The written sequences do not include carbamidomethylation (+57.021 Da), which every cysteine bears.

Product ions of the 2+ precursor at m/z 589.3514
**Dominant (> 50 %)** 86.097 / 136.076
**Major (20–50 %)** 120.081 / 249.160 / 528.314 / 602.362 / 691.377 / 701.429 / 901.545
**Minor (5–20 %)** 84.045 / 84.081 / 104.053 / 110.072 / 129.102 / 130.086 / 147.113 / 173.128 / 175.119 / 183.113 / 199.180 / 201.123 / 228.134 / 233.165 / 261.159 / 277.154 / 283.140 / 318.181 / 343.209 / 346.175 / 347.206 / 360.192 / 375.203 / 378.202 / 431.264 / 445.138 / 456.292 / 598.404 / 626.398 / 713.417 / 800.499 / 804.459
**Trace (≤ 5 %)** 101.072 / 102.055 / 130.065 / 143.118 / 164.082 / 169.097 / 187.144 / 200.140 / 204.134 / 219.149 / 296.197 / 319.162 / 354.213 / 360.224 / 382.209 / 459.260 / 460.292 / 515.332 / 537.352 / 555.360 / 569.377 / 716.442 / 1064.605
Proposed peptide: LYTVVSQLVR, 99%
Molecular formula: C54H92N14O15; Precursor mass error: +1.3 ppm; Intensity explained: 54%; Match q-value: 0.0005; Source protein: ubiquitinyl hydrolase 1 (usp9, A0A8C4EQJ1); Protein positions: 2246-2255; Taxon: Dicentrarchus labrax
Assignments: {"immonium Q-NH3": 84.045, "immonium L/I": 86.097, "immonium Q": 101.072, "immonium Y": 136.076, "TV-CO internal": 173.128, "y(1)": 175.119, "TV-H2O internal": 183.113, "TV internal": 201.123, "a(2)": 249.160, "b(2)": 277.154, "b(3)-H2O": 360.192, "b(3)": 378.202, "b(4)-H2O": 459.260, "y(4)": 515.332, "y(5)": 602.362, "y(6)": 701.429, "y(7)": 800.499, "y(8)": 901.545, "y(9)": 1064.605}

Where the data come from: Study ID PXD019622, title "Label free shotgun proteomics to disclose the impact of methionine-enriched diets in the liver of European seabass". Taxon: Dicentrarchus labrax. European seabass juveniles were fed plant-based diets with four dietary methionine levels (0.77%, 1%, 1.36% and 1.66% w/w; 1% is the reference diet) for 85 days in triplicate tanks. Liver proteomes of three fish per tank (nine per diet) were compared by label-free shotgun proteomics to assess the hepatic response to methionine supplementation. Cleaved with trypsin. MS instrument: Q Exactive.